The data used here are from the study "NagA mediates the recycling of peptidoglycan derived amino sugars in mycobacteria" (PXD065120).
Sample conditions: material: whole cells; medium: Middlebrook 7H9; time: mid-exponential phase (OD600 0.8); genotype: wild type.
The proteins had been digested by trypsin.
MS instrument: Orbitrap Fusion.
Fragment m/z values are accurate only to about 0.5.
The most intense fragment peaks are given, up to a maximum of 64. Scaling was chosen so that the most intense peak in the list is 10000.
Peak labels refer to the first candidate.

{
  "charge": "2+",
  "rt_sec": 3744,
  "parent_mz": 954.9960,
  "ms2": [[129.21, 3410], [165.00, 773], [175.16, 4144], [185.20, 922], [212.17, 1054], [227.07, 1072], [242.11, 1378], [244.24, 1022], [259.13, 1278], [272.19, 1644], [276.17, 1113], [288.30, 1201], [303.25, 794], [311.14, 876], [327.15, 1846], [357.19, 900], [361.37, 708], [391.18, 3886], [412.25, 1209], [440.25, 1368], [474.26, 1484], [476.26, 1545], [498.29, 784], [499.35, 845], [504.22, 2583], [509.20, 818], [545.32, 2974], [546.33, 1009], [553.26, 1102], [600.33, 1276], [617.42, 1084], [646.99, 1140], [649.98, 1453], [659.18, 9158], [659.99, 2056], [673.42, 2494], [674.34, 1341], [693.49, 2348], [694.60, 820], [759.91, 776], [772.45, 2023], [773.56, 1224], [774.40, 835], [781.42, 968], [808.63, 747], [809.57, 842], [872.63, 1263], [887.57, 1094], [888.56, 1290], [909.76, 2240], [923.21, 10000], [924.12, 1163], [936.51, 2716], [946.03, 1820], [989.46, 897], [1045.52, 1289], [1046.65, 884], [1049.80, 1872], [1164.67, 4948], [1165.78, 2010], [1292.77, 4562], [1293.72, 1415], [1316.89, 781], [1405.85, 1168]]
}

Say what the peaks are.
y1 +R 175.16 | y2 +K 303.25 | y6 693.49 | y8 +QD 936.51 | y10 +DI 1164.67 | y11 +K 1292.77 | y11++ 646.99 | y12 +L 1405.85 | y13++ +I 759.91 | b2 +M(ox)Q 276.17 | b3 +D 391.18 | b4 +I 504.22 | b5 +L 617.42 | b2-NH3 259.13 | b5-NH3 600.33 | a4 476.26 | prec-H2O++ 946.03 | y6 isotope 694.60 | y10 isotope 1165.78 | y11 isotope 1293.72

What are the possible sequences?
{"M(ox)QDILKDIQDGSFVKR": 0.99}

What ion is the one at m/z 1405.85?
m/z 1405.85: y12, the last 12 residues (LKDIQDGSFVKR), charge 1+.

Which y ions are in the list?
y1, y2, y6, y8, y10, y11, y12 and y13.

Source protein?
Ketol-acid reductoisomerase (NADP(+)) (ilvC, A0QUX8), residues 276 to 291.

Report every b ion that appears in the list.
b2, b3, b4 and b5.